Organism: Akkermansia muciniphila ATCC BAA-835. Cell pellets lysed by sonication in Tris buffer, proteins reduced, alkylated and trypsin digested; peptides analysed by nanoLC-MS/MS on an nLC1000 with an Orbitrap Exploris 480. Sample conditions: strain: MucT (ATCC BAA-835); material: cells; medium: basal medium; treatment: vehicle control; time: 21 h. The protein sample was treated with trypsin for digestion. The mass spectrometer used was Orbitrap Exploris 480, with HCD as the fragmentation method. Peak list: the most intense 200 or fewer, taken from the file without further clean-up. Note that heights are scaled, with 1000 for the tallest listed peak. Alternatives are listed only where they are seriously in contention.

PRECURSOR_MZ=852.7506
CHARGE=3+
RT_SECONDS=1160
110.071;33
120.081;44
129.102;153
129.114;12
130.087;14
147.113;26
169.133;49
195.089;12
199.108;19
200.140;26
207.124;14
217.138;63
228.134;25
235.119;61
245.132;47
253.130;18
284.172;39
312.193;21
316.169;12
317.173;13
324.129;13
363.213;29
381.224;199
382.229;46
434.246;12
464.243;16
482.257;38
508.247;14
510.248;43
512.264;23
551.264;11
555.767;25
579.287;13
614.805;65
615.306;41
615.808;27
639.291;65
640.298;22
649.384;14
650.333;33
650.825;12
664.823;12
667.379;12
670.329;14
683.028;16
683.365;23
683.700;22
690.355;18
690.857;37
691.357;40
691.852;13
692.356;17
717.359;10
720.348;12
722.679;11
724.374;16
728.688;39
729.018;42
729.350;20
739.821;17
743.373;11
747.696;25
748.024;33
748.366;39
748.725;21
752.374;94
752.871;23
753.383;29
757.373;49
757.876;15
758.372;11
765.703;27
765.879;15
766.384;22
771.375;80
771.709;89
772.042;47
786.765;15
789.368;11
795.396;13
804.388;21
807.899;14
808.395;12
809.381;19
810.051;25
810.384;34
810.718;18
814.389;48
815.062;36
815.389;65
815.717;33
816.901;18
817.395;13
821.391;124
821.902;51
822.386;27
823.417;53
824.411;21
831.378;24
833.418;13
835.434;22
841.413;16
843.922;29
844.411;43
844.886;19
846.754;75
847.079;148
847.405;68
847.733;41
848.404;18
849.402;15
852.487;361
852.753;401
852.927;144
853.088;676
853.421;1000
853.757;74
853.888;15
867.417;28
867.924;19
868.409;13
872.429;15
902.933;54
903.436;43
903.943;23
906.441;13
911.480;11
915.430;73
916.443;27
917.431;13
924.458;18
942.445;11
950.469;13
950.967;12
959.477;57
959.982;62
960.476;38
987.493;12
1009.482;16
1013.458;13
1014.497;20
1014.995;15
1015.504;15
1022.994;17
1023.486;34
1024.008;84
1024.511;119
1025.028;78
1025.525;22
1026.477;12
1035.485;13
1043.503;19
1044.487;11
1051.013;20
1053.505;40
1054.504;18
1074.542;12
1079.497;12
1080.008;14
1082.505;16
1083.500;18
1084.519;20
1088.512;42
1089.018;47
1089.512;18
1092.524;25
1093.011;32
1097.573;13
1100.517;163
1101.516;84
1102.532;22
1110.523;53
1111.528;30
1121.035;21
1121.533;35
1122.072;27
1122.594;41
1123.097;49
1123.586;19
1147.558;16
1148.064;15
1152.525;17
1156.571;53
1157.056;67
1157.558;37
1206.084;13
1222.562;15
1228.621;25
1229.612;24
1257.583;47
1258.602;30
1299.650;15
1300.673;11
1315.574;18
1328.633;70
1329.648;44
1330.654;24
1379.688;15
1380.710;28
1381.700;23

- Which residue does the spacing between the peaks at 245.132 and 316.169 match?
  It works out to 71.037, which fits alanine (A) (residue mass 71.037).

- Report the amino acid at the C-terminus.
  The residue is lysine (K).

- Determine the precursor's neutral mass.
  2555.230 Da, from (m/z − 1.00728) × 3.

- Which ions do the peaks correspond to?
  147.113 → y1
284.172 → y2
381.224 → y3
512.264 → y4
670.329 → y6
757.373 → y7
814.389 → y8
915.430 → y9
1043.503 → y10
1100.517 → y11
1228.621 → y12
614.805 → y12++
1299.650 → y13
650.333 → y13++
816.901 → y16++
867.417 → y17++
902.933 → y18++
959.477 → y19++
1024.008 → y20++
1092.524 → y21++
1121.035 → y22++
747.696 → y22+++
1156.571 → y23++
771.375 → y23+++
245.132 → b2
316.169 → b3
510.248 → b5
639.291 → b6
752.374 → b7
823.417 → b8
924.458 → b9
1053.505 → b10
1110.523 → b11
555.767 → b11++
1257.583 → b12
1328.633 → b13
664.823 → b13++
821.391 → b16++
1022.994 → b21++
1088.512 → b22++
129.102 → y1-H2O
130.087 → y1-NH3
363.213 → y3-H2O
1026.477 → y10-NH3
1082.505 → y11-H2O
1083.500 → y11-NH3
743.373 → y15-H2O++
807.899 → y16-H2O++
950.469 → y19-H2O++
1147.558 → y23-H2O++
906.441 → b9-H2O
1035.485 → b10-H2O
720.348 → b14-NH3++
1079.497 → b22-H2O++
217.138 → a2
482.257 → a5
846.754 → precursor-H2O+++
847.079 → precursor-NH3+++
852.753 → precursor+++
195.089 → int(GH)
200.140 → int(AK)
207.124 → int(PH-CO)
235.119 → int(PH)
324.129 → int(GHE)
110.071 → imm. H
120.081 → imm. F
382.229 → y3 isotope
615.306 → y12++ isotope
615.808 → y12++ 2nd isotope
640.298 → b6 isotope
748.024 → y22+++ isotope
753.383 → b7 isotope
758.372 → y7 isotope
771.709 → y23+++ isotope
772.042 → y23+++ 2nd isotope
808.395 → y16-H2O++ isotope
853.088 → precursor+++ isotope
853.421 → precursor+++ 2nd isotope
853.757 → precursor+++ 3rd isotope
867.924 → y17++ isotope
903.436 → y18++ isotope
903.943 → y18++ 2nd isotope
950.967 → y19-H2O++ isotope
959.982 → y19++ isotope
960.476 → y19++ 2nd isotope
1023.486 → b21++ isotope
1024.511 → y20++ isotope
1054.504 → b10 isotope
1080.008 → b22-H2O++ isotope
1089.018 → b22++ isotope
1089.512 → b22++ 2nd isotope
1101.516 → y11 isotope
1111.528 → b11 isotope
1121.533 → y22++ isotope
1148.064 → y23-H2O++ isotope
1329.648 → b13 isotope
1330.654 → b13 2nd isotope

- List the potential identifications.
  LMAGHELATEGFAKGQTGSSAMPHK (99%)